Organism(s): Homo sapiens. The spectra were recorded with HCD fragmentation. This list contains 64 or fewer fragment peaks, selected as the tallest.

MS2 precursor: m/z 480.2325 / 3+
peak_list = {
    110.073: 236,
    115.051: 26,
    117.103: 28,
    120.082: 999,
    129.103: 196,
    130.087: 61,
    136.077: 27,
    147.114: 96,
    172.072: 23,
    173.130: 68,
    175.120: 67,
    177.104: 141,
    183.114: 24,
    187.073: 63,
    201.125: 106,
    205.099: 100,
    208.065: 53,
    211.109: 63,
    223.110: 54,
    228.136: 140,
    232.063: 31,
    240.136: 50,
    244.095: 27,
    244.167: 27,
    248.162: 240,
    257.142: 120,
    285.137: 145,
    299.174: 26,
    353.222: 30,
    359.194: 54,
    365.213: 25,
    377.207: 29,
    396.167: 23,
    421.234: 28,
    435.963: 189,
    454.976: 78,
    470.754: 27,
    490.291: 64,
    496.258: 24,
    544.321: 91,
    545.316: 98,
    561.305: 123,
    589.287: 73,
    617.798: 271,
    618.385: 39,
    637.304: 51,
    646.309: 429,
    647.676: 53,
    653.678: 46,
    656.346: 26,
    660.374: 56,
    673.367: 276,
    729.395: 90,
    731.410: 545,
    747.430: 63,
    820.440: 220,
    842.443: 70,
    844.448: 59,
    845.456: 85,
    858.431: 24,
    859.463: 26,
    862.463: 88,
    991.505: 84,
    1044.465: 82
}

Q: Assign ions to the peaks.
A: y1+ +K at 147.114, y2+ +T at 248.162, y3+ +E at 377.207, y4+ +L at 490.291, y5+ +K at 618.385, y6+ +E at 747.430, y7+ +D at 862.463, y8+ +E at 991.505, y8++ at 496.258, y10++ +GE at 589.287, y11++ +G at 617.798, y12++ +G at 646.309, b2+ +FG at 205.099, y1-H2O+ at 129.103, y1-NH3+ at 130.087, y3-H2O+ at 359.194, y6-H2O++ at 365.213, y7-H2O+ at 844.448, y12-H2O++ at 637.304, b10-H2O+ at 1044.465, a2+ at 177.104, GG internal at 115.051, GGG internal at 172.072, GE internal at 187.073, GGE internal at 244.095, imm F at 120.082

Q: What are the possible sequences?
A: FGGGEEDEKLETK
P(correct): 0.99

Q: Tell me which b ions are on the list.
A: b2.

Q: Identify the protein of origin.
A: Transmembrane protein 65 (TMEM65, Q6PI78), residues 227 to 239.